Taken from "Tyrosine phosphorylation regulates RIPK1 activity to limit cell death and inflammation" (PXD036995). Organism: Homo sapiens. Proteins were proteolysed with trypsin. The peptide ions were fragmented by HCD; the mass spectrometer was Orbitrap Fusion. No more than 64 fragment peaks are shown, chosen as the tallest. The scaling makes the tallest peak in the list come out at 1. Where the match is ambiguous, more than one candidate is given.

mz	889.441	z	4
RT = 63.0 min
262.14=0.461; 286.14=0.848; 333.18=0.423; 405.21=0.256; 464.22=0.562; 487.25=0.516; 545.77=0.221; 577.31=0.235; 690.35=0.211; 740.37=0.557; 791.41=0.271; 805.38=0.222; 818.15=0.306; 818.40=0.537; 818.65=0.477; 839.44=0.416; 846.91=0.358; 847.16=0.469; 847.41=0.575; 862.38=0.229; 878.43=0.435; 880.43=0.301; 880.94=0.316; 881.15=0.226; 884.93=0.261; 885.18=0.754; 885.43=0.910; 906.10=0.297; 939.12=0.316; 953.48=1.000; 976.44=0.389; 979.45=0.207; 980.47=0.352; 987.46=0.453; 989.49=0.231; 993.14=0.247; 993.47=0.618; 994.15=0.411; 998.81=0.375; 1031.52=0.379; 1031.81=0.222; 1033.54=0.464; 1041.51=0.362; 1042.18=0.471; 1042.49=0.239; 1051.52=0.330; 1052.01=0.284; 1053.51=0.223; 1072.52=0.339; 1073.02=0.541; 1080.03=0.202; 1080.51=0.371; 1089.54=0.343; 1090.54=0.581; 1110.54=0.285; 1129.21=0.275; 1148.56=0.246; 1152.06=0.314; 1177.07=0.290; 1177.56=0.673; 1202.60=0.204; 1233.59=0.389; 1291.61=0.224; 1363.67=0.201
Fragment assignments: y2 +DK at 262.14 | y3 +A at 333.18 | y4 +M at 464.22 | y5 +I at 577.31 | y6 +Y at 740.37 | y7 +V at 839.44 | y8 +N at 953.48 | y9 +H at 1090.54 | y9++ at 545.77 | y10 +S at 1177.56 | y11 +N at 1291.61 | y16++ at 987.46 | y17++ +K[Carbamidomethyl] at 1080.03 | y18++ +H at 1148.56 | y19++ +G at 1177.07 | y20++ +L at 1233.59 | y25+++ at 998.81 | y26+++ +K at 1041.51 | y27++++ +F at 818.15 | y28++++ +D at 846.91 | b3 +GID at 286.14 | b6 +FKE at 690.35 | b7 +D at 805.38 | b9 +GN at 976.44 | b10 +I at 1089.54 | b11 +L at 1202.60 | b14++ +GHK[Carbamidomethyl] at 791.41 | b23+++ at 906.10 | b24+++ +V at 939.12 | b25+++ +Y at 993.47 | y9-H2O at 1072.52 | precursor-H2O++++ at 884.93 | precursor-NH3++++ at 885.18 | int(FKE) at 405.21 | y27++++ isotope at 818.40 | y27++++ 2nd isotope at 818.65 | y28++++ isotope at 847.16 | y28++++ 2nd isotope at 847.41 | precursor-NH3++++ isotope at 885.43
Interpretation: GIDFKEDGNILGHK[Carbamidomethyl]LEYNYNSHNVYIMADK (confidence 45%); alternatively GIDFKEDGNILGH[Carbamidomethyl]KLEYNYNSHNVYIMADK (confidence 25%)
The site of the modification is ambiguous.